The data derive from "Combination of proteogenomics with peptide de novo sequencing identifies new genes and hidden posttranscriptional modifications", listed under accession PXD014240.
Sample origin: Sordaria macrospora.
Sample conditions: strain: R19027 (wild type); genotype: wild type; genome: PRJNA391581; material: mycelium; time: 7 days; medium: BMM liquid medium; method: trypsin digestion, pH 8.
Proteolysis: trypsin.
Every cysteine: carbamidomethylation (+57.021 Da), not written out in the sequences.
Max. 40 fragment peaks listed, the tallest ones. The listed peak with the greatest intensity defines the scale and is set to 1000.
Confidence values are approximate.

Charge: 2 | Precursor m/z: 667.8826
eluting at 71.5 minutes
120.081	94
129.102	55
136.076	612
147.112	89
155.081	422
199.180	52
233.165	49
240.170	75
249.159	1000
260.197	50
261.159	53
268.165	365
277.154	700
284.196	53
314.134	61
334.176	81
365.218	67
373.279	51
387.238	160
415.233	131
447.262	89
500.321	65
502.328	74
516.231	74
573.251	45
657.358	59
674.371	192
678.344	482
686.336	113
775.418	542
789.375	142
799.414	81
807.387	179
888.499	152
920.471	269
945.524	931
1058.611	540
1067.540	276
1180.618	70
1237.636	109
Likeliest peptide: YLIGITGDELLK [very strong, 99%]
Mods: none
Monoisotopic mass: 1333.7493 Da
Bonds covered: 9 of 11
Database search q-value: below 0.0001
Neutral mass: 1333.751 Da
Fragment assignments: 147.112 [y1+ +K]; 260.197 [y2+ +L]; 373.279 [y3+ +L]; 502.328 [y4+ +E]; 674.371 [y6+ +GD]; 775.418 [y7+ +T]; 888.499 [y8+ +I]; 945.524 [y9+ +G]; 1058.611 [y10+ +I]; 277.154 [b2+ +YL]; 447.262 [b4+ +IG]; 129.102 [y1-H2O+]; 249.159 [a2+]; 284.196 [LIG internal]; 136.076 [immonium Y]